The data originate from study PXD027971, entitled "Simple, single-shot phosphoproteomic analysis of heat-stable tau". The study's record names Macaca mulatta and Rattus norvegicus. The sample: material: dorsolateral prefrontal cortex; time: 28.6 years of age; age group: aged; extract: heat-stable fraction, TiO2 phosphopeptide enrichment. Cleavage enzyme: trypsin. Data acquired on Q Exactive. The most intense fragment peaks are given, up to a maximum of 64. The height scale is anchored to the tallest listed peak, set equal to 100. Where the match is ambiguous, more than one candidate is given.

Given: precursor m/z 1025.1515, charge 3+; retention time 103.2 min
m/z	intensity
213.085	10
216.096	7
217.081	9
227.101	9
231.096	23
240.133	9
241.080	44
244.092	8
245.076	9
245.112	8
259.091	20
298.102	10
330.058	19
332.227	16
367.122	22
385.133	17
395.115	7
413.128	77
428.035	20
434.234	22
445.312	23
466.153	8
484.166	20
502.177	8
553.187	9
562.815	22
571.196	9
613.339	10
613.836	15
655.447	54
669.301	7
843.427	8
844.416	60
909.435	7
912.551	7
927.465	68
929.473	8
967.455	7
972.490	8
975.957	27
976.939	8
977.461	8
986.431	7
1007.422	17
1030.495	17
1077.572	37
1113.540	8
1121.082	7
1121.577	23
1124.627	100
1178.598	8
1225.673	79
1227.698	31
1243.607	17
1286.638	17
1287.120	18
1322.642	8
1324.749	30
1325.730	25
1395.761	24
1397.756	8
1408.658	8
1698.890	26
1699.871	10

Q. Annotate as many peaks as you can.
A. 1124.627 is y10; 1225.673 is y11; 413.128 is b4-H2O; 655.447 is y6; 241.080 is b2-H2O; 1077.572 is y21(2+); 1324.749 is y12; 1698.890 is y16; 1395.761 is y13; 231.096 is a2; 445.312 is y4; 562.815 is y10(2+); 484.166 is b5-H2O; 259.091 is b2; 1286.638 is y25(2+); 332.227 is y3; 298.102 is b3-H2O; 213.085 is PD internal; 613.339 is y11(2+); 571.196 is b6-H2O; 245.076 is ED internal; 217.081 is SE internal; 972.490 is y19(2+); 244.092 is GDA internal; 502.177 is b5; 1178.598 is y23(2+); 912.551 is y8; 1121.082 is y22(2+)

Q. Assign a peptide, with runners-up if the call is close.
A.
* EEGDASEDSPLSSASSQ[Deamidated]AVTPDEQPILGKK | fairly high

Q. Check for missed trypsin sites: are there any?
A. The missed-cleavage count is 1, with no cut after K29.